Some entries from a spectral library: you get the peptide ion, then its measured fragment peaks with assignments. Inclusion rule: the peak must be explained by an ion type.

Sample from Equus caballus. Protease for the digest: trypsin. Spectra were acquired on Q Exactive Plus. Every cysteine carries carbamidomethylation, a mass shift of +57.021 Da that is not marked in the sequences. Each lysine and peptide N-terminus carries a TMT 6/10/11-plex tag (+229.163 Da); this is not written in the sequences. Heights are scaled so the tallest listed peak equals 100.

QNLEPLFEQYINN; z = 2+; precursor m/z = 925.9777
101.071(18) = Imm-Q; 102.055(12) = Imm-E; 120.081(70) = Imm-F; 133.061(10) = y1+; 136.076(92) = Imm-Y; 230.077(16) = y2-NH3+; 230.170(96) = whole tag; 247.104(21) = y2+
358.228(15) = b1+; 472.269(12) = b2+; 487.255(13) = int. EPLF; 585.353(18) = b3+; 686.397(13) = a4+; 714.397(100) = b4+; 1071.594(9) = b7+; 1200.624(13) = b8+
P(correct): 99%